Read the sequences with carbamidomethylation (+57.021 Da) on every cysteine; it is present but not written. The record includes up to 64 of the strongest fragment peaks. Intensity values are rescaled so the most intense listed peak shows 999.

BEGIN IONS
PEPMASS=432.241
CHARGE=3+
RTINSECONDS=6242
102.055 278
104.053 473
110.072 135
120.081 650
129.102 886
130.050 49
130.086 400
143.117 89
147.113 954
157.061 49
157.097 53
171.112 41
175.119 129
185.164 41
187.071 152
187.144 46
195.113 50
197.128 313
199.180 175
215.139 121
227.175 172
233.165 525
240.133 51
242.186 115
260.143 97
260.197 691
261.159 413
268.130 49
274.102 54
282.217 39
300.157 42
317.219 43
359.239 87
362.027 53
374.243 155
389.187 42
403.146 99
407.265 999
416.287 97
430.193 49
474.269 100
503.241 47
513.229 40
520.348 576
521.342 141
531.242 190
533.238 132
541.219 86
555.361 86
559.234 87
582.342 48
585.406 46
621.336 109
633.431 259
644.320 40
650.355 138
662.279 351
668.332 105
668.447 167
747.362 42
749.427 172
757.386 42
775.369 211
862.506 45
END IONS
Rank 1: MKESGELIFLK
Est. probability: 0.99
Modified residues: none
Molecular formula: C59H99N13O17S
Explained intensity: 74%
Bonds covered: 9 of 10
Precursor neutral mass: 1293.701 Da
Order not shown by the fragments: S4-G5
Marked peaks: [(147.113, "y1"), (260.197, "y2"), (407.265, "y3"), (520.348, "y4"), (633.431, "y5"), (317.219, "y5^2"), (582.342, "y10^2"), (260.143, "b2"), (389.187, "b3"), (533.238, "b5"), (662.279, "b6"), (775.369, "b7"), (129.102, "y1-H2O"), (130.086, "y1-NH3"), (242.186, "y2-H2O"), (187.071, "int GE"), (199.180, "int LI-CO"), (227.175, "int LI"), (233.165, "int IF-CO"), (261.159, "int IF"), (274.102, "int ESG"), (300.157, "int GEL"), (374.243, "int LIF"), (403.146, "int ESGE"), (102.055, "imm E"), (104.053, "imm M"), (120.081, "imm F")]

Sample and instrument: The proteins had been digested by trypsin. Mass spectrometer used: Q Exactive.